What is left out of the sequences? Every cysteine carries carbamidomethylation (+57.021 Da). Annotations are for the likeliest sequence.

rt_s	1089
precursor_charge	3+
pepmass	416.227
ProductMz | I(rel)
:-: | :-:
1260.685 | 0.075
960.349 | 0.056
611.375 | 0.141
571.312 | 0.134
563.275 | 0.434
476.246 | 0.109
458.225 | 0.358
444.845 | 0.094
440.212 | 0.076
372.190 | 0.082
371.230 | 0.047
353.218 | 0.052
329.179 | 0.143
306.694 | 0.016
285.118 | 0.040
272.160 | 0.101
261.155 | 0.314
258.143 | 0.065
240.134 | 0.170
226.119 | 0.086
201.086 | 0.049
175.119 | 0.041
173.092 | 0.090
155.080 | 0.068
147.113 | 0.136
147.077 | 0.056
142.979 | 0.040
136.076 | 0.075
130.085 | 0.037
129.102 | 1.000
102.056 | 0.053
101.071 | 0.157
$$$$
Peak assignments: y1 +K (147.113); y2 +N (261.155); y4 +SQ (476.246); y5 +S (563.275); b2 +AE (201.086); b3 +K (329.179); b4 +E (458.225); b5 +I (571.312); y1-H2O (129.102); y1-NH3 (130.085); y3-NH3 (372.190); b4-H2O (440.212); a2 (173.092); int(EK-H2O) (240.134); int(EK) (258.143); int(KEI-H2O) (353.218); int(KEI) (371.230); imm. Q (101.071); imm. E (102.056)
Peptide: AEKEIISSQNK - 0.99
Modifications: none
Elemental formula: C52H91N15O20
Theoretical neutral mass: 1245.6565 Da
Share of listed intensity explained: 80%
Cleavages seen: 8 of 10
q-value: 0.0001
Order taken from the database: A1-E2, S8-Q9

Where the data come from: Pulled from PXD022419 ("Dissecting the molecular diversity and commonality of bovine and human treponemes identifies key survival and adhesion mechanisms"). Conditions of this sample: material: cell pellet. Protein cleavage by trypsin. Acquisition instrument: Q Exactive.